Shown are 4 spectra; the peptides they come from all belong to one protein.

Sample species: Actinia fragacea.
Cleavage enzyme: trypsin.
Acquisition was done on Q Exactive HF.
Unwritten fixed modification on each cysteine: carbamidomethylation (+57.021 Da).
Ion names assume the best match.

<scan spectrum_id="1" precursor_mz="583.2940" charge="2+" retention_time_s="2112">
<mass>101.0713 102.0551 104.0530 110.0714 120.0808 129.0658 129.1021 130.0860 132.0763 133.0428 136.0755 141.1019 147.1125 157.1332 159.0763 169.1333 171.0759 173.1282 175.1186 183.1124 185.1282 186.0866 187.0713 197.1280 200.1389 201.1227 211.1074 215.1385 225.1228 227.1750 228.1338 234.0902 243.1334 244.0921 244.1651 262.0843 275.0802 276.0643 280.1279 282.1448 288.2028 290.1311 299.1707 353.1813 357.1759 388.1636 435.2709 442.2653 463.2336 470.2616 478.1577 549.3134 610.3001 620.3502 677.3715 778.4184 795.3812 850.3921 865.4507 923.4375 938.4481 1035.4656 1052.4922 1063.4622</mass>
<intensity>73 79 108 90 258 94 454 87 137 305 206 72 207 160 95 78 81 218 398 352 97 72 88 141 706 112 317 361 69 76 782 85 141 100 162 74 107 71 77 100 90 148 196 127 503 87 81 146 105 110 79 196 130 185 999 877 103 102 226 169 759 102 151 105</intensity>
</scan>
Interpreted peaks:
  175.1186 y1 +R
  288.2028 y2 +I
  435.2709 y3 +F
  549.3134 y4 +N
  620.3502 y5 +A
  677.3715 y6 +G
  778.4184 y7 +T
  938.4481 y8 +C
  1052.4922 y9 +N
  228.1338 b2 +LN
  388.1636 b3 +C
  1035.4656 y9-NH3
  211.1074 b2-NH3
  200.1389 a2
  101.0713 internal GA-CO
  129.0658 internal GA
  159.0763 internal TG
  186.0866 internal AN
  234.0902 internal CT-CO
  262.0843 internal CT
  275.0802 internal NC
  120.0808 imm. F
  133.0428 imm. C(cam)
Shortlist:
  LNCTGANFIR	99%

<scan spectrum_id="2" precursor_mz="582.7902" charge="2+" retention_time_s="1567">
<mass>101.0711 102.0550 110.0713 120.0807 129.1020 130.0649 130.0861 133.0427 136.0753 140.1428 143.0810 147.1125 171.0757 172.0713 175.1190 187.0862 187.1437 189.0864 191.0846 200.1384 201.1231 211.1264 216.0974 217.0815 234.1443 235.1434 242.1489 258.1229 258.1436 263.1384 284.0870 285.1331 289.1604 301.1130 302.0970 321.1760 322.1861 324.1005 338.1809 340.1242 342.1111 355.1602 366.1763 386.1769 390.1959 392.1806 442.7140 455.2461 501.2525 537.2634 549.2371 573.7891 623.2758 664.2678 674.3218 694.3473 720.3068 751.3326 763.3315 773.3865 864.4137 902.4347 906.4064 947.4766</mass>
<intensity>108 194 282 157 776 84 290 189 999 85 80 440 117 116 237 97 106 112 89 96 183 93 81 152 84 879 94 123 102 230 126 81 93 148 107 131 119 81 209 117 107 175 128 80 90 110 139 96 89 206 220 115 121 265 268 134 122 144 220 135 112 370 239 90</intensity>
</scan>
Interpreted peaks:
  147.1125 y1 +K
  390.1959 y3 +NE
  537.2634 y4 +F
  674.3218 y5 +H
  773.3865 y6 +V
  902.4347 y7 +E
  501.2525 y8++ +V
  263.1384 b2 +YV
  392.1806 b3 +E
  129.1020 y1-H2O
  130.0861 y1-NH3
  258.1436 y2-H2O
  442.7140 y7-H2O++
  235.1434 a2
  573.7891 p-H2O++
  285.1331 internal HF
  366.1763 internal EVH
  102.0550 imm. E
  110.0713 imm. H
  120.0807 imm. F
  136.0753 imm. Y
Shortlist:
  YVEVHFNEK	99%

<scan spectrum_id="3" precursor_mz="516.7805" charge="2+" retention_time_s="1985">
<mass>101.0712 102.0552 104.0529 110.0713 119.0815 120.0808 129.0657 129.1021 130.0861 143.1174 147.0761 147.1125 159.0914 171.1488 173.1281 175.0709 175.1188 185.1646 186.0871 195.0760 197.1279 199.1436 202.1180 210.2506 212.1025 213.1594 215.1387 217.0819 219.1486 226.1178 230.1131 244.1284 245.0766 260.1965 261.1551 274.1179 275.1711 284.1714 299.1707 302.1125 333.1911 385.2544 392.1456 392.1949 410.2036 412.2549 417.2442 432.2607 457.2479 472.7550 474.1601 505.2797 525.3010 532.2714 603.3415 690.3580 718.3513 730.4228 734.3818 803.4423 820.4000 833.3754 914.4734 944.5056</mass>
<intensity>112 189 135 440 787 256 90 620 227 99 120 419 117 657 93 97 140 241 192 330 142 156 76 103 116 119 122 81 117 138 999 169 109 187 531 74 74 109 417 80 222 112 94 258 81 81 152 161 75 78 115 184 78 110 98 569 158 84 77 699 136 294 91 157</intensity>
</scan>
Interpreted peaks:
  147.1125 y1 +K
  261.1551 y2 +N
  392.1949 y3 +M
  505.2797 y4 +L
  690.3580 y6 +GQ
  803.4423 y7 +L
  230.1131 b2 +TQ
  129.1021 y1-H2O
  130.0861 y1-NH3
  244.1284 y2-NH3
  914.4734 y8-NH3
  212.1025 b2-H2O
  202.1180 a2
  299.1707 internal QLG
  412.2549 internal LGQL
  101.0712 imm. Q
  104.0529 imm. M
Shortlist:
  TQLGQLMNK	99%

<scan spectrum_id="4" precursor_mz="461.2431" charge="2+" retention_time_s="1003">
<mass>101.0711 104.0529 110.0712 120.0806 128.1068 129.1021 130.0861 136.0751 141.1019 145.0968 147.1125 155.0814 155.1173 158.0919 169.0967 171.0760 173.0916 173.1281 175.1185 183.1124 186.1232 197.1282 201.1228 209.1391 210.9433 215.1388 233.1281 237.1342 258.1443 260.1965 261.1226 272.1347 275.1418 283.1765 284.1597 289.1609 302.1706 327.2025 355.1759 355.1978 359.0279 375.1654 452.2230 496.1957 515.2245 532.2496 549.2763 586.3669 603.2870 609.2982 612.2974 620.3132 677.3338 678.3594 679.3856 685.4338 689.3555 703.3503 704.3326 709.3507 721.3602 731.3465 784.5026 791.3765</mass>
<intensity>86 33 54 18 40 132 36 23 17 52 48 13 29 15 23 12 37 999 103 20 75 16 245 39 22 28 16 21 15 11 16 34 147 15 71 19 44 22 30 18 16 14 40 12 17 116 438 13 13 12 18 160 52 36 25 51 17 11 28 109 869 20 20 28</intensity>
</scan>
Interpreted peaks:
  175.1185 y1 +R
  289.1609 y2 +N
  452.2230 y3 +Y
  549.2763 y4 +P
  275.1418 y4++
  620.3132 y5 +A
  721.3602 y6 +T
  201.1228 b2 +TV
  302.1706 b3 +T
  158.0919 y1-NH3
  272.1347 y2-NH3
  532.2496 y4-NH3
  603.2870 y5-NH3
  703.3503 y6-H2O
  704.3326 y6-NH3
  183.1124 b2-H2O
  284.1597 b3-H2O
  355.1978 b4-H2O
  173.1281 a2
  141.1019 internal AP-CO
  145.0968 internal TA-CO
  155.0814 internal TA-H2O
  169.0967 internal AP
  173.0916 internal TA
  233.1281 internal PY-CO
  261.1226 internal PY
  375.1654 internal PYN
  136.0751 imm. Y
Shortlist:
  TVTAPYNR	99%

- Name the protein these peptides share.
  Unconventional myosin-VI-like isoform X1 (LOC116306798, A0A6P8J413, Actinia tenebrosa).

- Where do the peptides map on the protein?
  TVTAPYNR (40-47), YVEVHFNEK (211-219), TQLGQLMNK (642-650), LNCTGANFIR (651-660).

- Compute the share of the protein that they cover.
  36 of 1242 amino acid residues (3%).